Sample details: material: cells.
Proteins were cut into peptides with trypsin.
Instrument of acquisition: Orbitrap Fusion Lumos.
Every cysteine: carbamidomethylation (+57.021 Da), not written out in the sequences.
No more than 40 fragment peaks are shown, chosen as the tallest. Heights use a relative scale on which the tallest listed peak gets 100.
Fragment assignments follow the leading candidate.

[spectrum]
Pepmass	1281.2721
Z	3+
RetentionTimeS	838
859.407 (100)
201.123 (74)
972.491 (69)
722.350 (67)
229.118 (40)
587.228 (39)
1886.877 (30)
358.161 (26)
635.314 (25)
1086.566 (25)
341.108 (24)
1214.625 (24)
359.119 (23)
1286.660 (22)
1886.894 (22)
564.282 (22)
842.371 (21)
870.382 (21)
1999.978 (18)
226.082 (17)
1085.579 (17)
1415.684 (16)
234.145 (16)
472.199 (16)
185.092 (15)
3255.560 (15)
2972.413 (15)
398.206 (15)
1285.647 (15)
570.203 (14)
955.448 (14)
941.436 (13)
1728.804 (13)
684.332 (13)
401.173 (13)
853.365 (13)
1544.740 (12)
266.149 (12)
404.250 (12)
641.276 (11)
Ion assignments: 234.145: y2+, 404.250: y4+, 564.282: y5+, 635.314: y6+, 722.350: y7+, 859.407: y8+, 972.491: y9+, 1085.579: y10+, 1214.625: y11+, 1285.647: y12+, 1728.804: y16+, 1886.894: y18+, 1999.978: y19+, 2972.413: y28+, 3255.560: y31+, 229.118: b2+, 358.161: b3+, 472.199: b4+, 587.228: b5+, 870.382: b8+, 842.371: y8-NH3+, 955.448: y9-NH3+, 570.203: b5-NH3+, 853.365: b8-NH3+, 201.123: a2+, 185.092: internal-PS, 341.108: internal-END-H2O, 359.119: internal-END, 398.206: internal-PSVN, 1286.660: y12+ M+1
Peptide call: DLENDPSVNSQAQETTIIASNAEEAEILHSACGLSK
P(correct): 99%
PTMs: only the fixed ones
Elemental formula: C158H257N45O64S
Precursor error: -0.4 ppm
Bond coverage: 18 of 35